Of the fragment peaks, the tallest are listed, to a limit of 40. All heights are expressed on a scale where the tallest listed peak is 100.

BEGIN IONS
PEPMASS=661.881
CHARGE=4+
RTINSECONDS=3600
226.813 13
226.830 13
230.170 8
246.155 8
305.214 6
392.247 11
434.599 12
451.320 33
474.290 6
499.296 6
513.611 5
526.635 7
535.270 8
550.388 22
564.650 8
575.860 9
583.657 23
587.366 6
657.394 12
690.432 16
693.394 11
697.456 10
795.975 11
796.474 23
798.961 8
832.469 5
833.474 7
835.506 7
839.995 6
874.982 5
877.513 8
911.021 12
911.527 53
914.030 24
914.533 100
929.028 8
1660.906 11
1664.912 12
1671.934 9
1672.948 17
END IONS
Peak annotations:
305.214: cleaved tag
434.599: b7(3+)
451.320: y1
499.296: b2
526.635: b9(3+)
550.388: y2
564.650: b10(3+)
583.657: b11(3+)
587.366: b5(2+)
697.456: y3
874.982: b11(2+)
Candidate sequences:
* (+304.21)-GHLEK(+304.21)AGFENGAQFVK(+304.21) (confident, 99%)
Mods: a TMTpro tag on the N-terminus, a TMTpro tag on K5 and a TMTpro tag on K16
Calculated mass: 2643.4955 Da
Backbone bonds with an ion: 9 of 15
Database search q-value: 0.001
Protein match: Large ribosomal subunit protein uL3 (rplC, Q6MJ15)
Position in protein: 80-95
Precursor neutral mass: 2643.495 Da
Stretches of unproven order: G1-H2, L3-K5, A6-G7, F8-E9, A12-Q13

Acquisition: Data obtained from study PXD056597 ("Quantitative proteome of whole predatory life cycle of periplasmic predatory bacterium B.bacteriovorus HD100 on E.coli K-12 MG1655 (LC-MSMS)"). The specimen is from Bdellovibrio bacteriovorus HD100. The sample: strain: HD100 and K-12 MG1655; material: cell pellet; genotype: wild type; medium: Ca/HEPES buffer. Proteolytic enzyme: trypsin. Mass spectrometer: Orbitrap Fusion Lumos.